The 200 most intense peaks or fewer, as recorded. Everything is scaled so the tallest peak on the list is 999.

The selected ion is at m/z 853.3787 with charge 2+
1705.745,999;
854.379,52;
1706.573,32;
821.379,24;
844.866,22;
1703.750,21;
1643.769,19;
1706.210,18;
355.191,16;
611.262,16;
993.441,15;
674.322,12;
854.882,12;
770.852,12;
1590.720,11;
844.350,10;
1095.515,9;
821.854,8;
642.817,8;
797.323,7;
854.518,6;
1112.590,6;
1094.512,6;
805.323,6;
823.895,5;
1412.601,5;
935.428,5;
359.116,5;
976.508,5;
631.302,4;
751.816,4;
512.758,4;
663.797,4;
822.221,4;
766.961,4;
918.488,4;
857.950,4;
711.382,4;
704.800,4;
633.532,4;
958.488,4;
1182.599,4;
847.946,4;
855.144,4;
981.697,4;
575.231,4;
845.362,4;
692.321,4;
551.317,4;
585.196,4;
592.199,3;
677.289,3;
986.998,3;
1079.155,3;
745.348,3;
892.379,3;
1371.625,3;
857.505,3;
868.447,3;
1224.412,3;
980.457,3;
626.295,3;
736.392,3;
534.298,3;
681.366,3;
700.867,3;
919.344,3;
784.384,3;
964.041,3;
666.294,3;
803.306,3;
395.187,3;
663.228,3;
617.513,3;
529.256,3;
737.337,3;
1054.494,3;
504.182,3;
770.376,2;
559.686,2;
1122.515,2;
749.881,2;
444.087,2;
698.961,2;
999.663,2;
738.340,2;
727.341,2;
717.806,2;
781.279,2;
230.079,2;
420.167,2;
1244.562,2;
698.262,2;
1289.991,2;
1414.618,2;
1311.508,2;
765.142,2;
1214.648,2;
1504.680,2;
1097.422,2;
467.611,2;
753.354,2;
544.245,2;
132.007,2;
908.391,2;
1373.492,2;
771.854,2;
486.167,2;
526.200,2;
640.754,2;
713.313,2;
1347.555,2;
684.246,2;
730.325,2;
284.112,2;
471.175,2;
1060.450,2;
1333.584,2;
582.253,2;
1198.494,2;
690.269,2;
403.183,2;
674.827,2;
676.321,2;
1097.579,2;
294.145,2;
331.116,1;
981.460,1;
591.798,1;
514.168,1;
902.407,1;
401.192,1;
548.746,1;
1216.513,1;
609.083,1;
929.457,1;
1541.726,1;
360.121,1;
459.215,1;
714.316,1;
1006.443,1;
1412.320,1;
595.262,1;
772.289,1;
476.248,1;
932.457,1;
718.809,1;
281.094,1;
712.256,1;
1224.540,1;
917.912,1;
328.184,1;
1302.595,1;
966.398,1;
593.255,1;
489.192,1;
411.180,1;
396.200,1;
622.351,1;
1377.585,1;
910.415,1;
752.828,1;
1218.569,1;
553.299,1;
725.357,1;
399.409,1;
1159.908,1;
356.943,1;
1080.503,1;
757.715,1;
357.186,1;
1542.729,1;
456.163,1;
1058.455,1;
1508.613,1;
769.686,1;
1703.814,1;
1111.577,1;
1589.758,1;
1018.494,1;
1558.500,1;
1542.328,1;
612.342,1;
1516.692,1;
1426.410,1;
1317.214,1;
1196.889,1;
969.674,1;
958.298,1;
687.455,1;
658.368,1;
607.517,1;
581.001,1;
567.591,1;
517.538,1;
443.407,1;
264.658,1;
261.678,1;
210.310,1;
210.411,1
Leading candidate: DNEPEKPVADSETKM(ox) (90%)
Calculated monoisotopic mass: 1704.7512 Da | Error: -4.9 ppm | Intensity explained: 69% | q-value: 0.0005 | From protein: Excitatory amino acid transporter 1 (Slc1a3, P24942) | Location: 529-543 | Neutral mass: 1704.743 Da | Order not shown by the fragments: P7-V8, S11-E12
Explained peaks: 230.079 is b2, 294.145 is y2, 331.116 is a3, 359.116 is b3, 360.121 is b3 13C, 395.187 is y3, 456.163 is b4, 585.196 is b5, 593.255 is y5-H2O, 611.262 is y5, 674.322 is y12++, 674.827 is y12++ 13C, 713.313 is b6, 714.316 is b6 13C, 730.325 is y13-NH3++, 770.852 is b14++, 797.323 is y7, 821.379 is precursor-CH4SO++, 844.866 is precursor-NH3++, 845.362 is precursor-NH3++ 13C, 892.379 is b8-NH3, 929.457 is y9-CH4SO, 980.457 is b9, 981.460 is b9 13C, 993.441 is y9, 1412.601 is b13, 1590.720 is y14, 1705.745 is precursor

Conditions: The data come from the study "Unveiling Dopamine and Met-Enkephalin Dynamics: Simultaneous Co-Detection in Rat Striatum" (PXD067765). The specimen is from Rattus norvegicus. Conditions of this sample: material: striatal slice releasate; extract: C18 microbead capture. There was no protease digestion in this experiment. Run on timsTOF Pro 2.